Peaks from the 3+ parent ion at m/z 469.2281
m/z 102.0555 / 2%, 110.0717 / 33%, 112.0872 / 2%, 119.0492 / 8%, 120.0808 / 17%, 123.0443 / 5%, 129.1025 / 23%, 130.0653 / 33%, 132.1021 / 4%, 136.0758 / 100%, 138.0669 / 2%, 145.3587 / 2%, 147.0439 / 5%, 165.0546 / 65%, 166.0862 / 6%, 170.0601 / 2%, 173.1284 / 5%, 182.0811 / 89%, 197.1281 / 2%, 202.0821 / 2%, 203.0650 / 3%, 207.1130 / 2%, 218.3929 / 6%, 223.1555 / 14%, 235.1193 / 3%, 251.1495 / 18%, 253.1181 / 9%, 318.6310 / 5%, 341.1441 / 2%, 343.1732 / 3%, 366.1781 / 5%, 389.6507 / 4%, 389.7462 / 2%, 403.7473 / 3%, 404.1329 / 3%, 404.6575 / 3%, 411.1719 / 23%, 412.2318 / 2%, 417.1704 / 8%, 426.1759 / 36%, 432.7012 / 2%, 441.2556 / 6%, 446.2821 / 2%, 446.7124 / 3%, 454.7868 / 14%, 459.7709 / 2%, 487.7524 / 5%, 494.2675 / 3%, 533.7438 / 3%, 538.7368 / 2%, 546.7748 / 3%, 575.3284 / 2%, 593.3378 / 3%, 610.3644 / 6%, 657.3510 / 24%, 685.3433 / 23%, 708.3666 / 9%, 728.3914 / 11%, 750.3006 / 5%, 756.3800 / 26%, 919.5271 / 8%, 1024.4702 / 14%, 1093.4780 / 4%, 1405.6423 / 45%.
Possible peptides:
1) HIDKVDSNDSLY	90%
PTMs: none; Formula: C60H92N16O23; Calculated monoisotopic mass: 1404.6521 Da; Mass error: +7.4 ppm; Backbone bonds with an ion: 7 of 11; Organism: Homo sapiens; Precursor neutral mass: 1404.662 Da; Residues whose order the peaks leave open: H1-I2, S7-D9, S10-L11
Labelled peaks:
m/z 102.0555 / 2% none, 110.0717 / 33% imm H, 112.0872 / 2% none, 119.0492 / 8% none, 120.0808 / 17% none, 123.0443 / 5% none, 129.1025 / 23% none, 130.0653 / 33% none, 132.1021 / 4% none, 136.0758 / 100% imm Y, 138.0669 / 2% none, 145.3587 / 2% none, 147.0439 / 5% none, 165.0546 / 65% none, 166.0862 / 6% none, 170.0601 / 2% none, 173.1284 / 5% none, 182.0811 / 89% y1, 197.1281 / 2% none, 202.0821 / 2% none, 203.0650 / 3% none, 207.1130 / 2% none, 218.3929 / 6% none, 223.1555 / 14% a2, 235.1193 / 3% none, 251.1495 / 18% b2, 253.1181 / 9% none, 318.6310 / 5% none, 341.1441 / 2% none, 343.1732 / 3% none, 366.1781 / 5% b3, 389.6507 / 4% none, 389.7462 / 2% none, 403.7473 / 3% none, 404.1329 / 3% none, 404.6575 / 3% none, 411.1719 / 23% none, 412.2318 / 2% none, 417.1704 / 8% none, 426.1759 / 36% none, 432.7012 / 2% none, 441.2556 / 6% none, 446.2821 / 2% none, 446.7124 / 3% b8-NH3(2+), 454.7868 / 14% none, 459.7709 / 2% none, 487.7524 / 5% none, 494.2675 / 3% b4, 533.7438 / 3% none, 538.7368 / 2% none, 546.7748 / 3% none, 575.3284 / 2% b5-H2O, 593.3378 / 3% b5, 610.3644 / 6% none, 657.3510 / 24% none, 685.3433 / 23% none, 708.3666 / 9% b6, 728.3914 / 11% none, 750.3006 / 5% none, 756.3800 / 26% none, 919.5271 / 8% none, 1024.4702 / 14% b9, 1093.4780 / 4% b10-H2O, 1405.6423 / 45% none.

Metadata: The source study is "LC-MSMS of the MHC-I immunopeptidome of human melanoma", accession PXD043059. The sample was prepared from Homo sapiens. Tissue or cell lysis in CHAPS buffer, MHC I immunoprecipitation with W6/32 antibody beads, acid elution, C18 stage-tip peptide isolation; nanoLC-MS/MS on Orbitrap (Q Exactive HF / HF-X), positive mode, data-dependent acquisition. Sample conditions: extract: MHC class I immunoprecipitated peptides. The peptides were analyzed without enzymatic digestion.